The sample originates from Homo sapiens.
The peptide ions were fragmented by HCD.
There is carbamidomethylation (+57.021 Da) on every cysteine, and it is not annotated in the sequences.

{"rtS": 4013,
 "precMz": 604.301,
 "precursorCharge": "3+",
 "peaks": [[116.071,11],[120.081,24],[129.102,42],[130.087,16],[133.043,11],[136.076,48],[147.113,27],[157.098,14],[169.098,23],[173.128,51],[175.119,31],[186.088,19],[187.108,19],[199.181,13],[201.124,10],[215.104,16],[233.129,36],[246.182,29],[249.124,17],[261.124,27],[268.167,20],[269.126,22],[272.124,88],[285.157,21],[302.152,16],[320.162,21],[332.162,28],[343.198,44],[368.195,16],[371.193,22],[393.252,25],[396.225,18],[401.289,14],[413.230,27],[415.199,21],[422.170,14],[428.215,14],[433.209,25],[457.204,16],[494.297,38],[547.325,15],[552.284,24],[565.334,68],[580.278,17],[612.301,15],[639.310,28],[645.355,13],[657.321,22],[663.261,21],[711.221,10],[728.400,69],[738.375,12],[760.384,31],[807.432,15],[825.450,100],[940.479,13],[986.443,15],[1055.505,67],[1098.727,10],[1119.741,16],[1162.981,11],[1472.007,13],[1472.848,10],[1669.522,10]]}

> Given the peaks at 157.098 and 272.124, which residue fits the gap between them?
Here the gap is 115.026, a match for aspartate (D) with its residue mass of 115.027.

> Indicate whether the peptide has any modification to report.
No reportable modification.

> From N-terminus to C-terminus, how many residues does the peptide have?
The peptide has 17 residues.

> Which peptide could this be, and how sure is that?
#1 VGDVGQTVDDPYATFVK (high)

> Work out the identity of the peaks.
y1 +K	147.113
y2 +V	246.182
y3 +F	393.252
y4 +T	494.297
y5 +A	565.334
y6 +Y	728.400
y7 +P	825.450
y7^2	413.230
y8 +D	940.479
y9 +D	1055.505
b2 +VG	157.098
b3 +D	272.124
b4 +V	371.193
b5 +G	428.215
b7 +QT	657.321
b10 +VDD	986.443
y1-NH3	130.087
y5-H2O	547.325
b7-H2O	639.310
b8-H2O	738.375
a2	129.102
a4	343.198
int TV-CO	173.128
int GQ	186.088
int DV-CO	187.108
int TV	201.124
int DV	215.104
int PY-CO	233.129
int TF	249.124
int PY	261.124
int VGQ	285.157
int ATF-H2O	302.152
int ATF	320.162
int PYA	332.162
int PYAT	433.209
int PYATF	580.278
immonium F	120.081
immonium Y	136.076

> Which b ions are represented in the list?
b2, b3, b4, b5, b7 and b10.

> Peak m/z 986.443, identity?
Identity of m/z 986.443: b10 - the first 10 residues (VGDVGQTVDD), charge 1+.

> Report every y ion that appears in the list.
y1, y2, y3, y4, y5, y6, y7, y8 and y9.

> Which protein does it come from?
Cofilin-1 (CFL1, P23528), residues 57 to 73.